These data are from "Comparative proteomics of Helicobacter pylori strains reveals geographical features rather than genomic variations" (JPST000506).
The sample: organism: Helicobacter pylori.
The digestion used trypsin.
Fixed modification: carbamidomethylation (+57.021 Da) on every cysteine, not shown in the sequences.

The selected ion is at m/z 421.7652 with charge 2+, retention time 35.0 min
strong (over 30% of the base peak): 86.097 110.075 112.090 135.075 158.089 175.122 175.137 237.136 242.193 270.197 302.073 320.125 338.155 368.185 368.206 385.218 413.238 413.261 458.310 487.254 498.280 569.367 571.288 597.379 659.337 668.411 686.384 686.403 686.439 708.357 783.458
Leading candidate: RLDLVAR
Assignment confidence: 99%
PTMs: none | Elemental formula: C36H67N13O10 | Theoretical neutral mass: 841.5134 Da | Precursor mass error: +2.9 ppm | Bonds covered: 5 of 6 | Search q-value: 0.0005 | Precursor neutral mass: 841.516 Da | Order not shown by the fragments: L4-V5
Fragment assignments:
  158.089 y1-NH3+
  368.185 b3-NH3+
  385.218 b3+
  597.379 b5+
  686.403 y6+
  86.097 imm(L/I)
  112.090 imm(R-NH3)
  175.122 y1+
  242.193 a2+
  270.197 b2+
  413.261 prec-NH3++
  458.310 y4+
  668.411 b6+